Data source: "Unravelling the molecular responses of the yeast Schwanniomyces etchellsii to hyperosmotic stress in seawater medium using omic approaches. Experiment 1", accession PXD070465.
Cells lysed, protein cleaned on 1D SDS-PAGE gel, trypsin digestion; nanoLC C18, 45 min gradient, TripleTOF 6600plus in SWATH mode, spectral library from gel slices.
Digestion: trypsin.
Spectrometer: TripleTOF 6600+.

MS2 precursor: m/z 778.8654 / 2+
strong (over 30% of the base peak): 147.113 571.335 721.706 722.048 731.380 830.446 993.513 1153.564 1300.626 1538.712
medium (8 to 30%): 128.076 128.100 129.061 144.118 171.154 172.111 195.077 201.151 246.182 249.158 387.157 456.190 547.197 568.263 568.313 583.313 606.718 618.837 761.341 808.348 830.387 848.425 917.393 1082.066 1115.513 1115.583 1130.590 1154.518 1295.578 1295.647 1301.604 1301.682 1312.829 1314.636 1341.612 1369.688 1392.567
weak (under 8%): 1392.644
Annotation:
731.380 → y6
993.513 → y8
830.446 → y7
1300.626 → y10
147.113 → y1
808.348 → b6-H2O
246.182 → y2
547.197 → b4-NH3
568.263 → y9-H2O 2+
Ranked matches:
* QQFC(cam)YVC(cam)PDIVK: confident, 99%
Error: -0.0 ppm
Explained intensity: 28%
Backbone bonds with an ion: 6 of 11
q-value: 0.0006
Observed mass: 1555.716 Da
Order not shown by the fragments: F3-C4, C7-I10